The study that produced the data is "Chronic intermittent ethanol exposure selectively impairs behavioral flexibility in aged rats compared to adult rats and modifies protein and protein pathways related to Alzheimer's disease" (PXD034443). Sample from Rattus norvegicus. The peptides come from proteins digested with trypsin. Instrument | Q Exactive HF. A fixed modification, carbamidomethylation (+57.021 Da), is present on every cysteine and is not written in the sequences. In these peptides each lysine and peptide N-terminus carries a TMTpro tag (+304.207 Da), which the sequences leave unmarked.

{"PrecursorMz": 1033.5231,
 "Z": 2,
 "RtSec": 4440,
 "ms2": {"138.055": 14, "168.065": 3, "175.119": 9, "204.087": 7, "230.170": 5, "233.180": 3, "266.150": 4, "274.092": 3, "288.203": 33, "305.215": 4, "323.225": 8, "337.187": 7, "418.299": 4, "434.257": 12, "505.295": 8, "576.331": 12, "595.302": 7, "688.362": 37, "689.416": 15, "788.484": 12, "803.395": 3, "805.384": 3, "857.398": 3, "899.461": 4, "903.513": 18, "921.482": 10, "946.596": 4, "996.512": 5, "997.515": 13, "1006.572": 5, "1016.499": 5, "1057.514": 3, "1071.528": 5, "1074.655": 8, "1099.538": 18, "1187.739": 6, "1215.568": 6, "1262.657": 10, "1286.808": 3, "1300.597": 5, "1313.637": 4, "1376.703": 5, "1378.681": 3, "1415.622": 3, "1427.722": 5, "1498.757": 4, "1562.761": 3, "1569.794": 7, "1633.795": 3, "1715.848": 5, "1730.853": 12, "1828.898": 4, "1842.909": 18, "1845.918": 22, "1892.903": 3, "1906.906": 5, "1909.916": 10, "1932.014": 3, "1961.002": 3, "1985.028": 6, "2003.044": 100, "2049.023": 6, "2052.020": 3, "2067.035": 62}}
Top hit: EAALVDM[Oxidation]VNDGVEDLR (prob. 0.99)
Modified residues: oxidation on M7; Precursor error: -0.3 ppm; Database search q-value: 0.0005; Order taken from the database: V8-N9, G11-D14
Fragment assignments: y6 (688.362), y2 (288.203), y10-CH4SO (1099.538), b6 (903.513), b4 (689.416), b3 (576.331), b5 (788.484), b1 (434.257), y1 (175.119), b2 (505.295), y9 (1016.499), whole tag (305.215), y12-CH4SO (1313.637), b10 (1378.681), y7 (803.395)